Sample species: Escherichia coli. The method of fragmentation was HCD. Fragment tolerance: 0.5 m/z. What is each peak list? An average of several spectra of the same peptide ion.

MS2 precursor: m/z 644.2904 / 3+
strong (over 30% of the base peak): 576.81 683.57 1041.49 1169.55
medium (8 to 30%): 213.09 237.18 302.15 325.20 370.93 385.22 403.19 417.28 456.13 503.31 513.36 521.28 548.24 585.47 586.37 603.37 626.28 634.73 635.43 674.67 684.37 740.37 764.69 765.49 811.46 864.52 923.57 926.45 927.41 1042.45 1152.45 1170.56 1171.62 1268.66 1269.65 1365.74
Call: N[Deamidated]GETYPVQDDAHWLER - 99%
Modified residues: deamidation on N1
Calculated mass: 1929.8493 Da
Matched intensity: 67%
Backbone bonds with an ion: 11 of 15
Source protein: Altronate oxidoreductase (uxaB, P0A6L7)
Position in protein: 405-420
Taxon: Escherichia coli
Peak labels:
* 302.15 = b3
* 370.93 = y5²⁺
* 385.22 = b4-H2O
* 403.19 = b4
* 417.28 = y3
* 456.13 = y11³⁺
* 503.31 = b9²⁺
* 521.28 = y8²⁺
* 548.24 = b5-H2O
* 585.47 = y9²⁺
* 603.37 = y4
* 634.73 = y10²⁺
* 683.57 = y11²⁺
* 740.37 = y5
* 811.46 = y6
* 926.45 = y7
* 927.41 = y7 isotope
* 1041.49 = y8
* 1042.45 = y8 isotope
* 1169.55 = y9
* 1170.56 = y9 isotope
* 1268.66 = y10
* 1269.65 = y10 isotope
* 1365.74 = y11